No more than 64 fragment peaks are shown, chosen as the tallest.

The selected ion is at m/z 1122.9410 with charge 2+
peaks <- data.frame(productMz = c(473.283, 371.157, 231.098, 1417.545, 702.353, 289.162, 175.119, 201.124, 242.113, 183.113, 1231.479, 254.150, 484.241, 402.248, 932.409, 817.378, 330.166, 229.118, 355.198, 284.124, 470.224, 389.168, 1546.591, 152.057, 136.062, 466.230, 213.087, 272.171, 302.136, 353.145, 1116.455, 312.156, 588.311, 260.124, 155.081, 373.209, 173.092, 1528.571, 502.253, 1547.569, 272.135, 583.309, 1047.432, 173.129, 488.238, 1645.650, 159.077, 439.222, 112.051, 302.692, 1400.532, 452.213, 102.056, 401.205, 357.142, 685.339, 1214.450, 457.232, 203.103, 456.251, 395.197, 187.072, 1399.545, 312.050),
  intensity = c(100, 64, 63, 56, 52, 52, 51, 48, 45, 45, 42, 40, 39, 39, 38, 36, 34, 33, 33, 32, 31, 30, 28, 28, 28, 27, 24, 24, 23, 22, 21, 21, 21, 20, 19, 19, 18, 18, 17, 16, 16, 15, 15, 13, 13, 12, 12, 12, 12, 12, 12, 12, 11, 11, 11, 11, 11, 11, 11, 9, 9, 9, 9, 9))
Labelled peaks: 175.119 y1; 289.162 y2; 402.248 y3; 473.283 y4; 588.311 y5; 702.353 y6; 817.378 y7; 932.409 y8; 1047.432 y9; 201.124 b2; 373.209 b4; 502.253 b5; 272.135 y2-NH3; 1116.455 y10-H3PO4; 1231.479 y11-H3PO4; 1417.545 y13-H3PO4; 1546.591 y14-H3PO4; 1645.650 y15-H3PO4; 183.113 b2-H2O; 254.150 b3-H2O; 355.198 b4-H2O; 484.241 b5-H2O; 583.309 b6-H2O; 173.129 a2; 155.081 internal AT-H2O; 159.077 internal SA; 173.092 internal AT; 187.072 internal EG; 203.103 internal TE-CO; 213.087 internal TE-H2O; 229.118 internal EV; 231.098 internal TE; 242.113 internal SAT-H2O; 260.124 internal SAT; 284.124 internal ATE-H2O; 302.136 internal ATE; 312.156 internal TEV-H2O; 330.166 internal TEV; 389.168 internal SATE; 401.205 internal ATEV; 102.056 imm E
Suggested sequence: LSATEVEGEDS[Phospho]DDDNDALNR, 99%
Mass error: -1.3 ppm
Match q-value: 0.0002
Organism: Neurospora crassa
Precursor neutral mass: 2243.867 Da
Stretches of unproven order: L1-S2, A3-T4, V6-S11

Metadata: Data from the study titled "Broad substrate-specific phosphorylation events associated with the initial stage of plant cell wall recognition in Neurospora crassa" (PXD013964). The sample was sourced from Neurospora crassa. Recorded for this sample: strain: FGSC 2489; genotype: wild type; medium: Vogel's salts, pre-grown on 2% sucrose; treatment: glucomannodextrins; dose: 2 mM; time: 2 minute; extract: IMAC phosphopeptide enrichment. The digestion used trypsin. Instrument of acquisition: Q Exactive.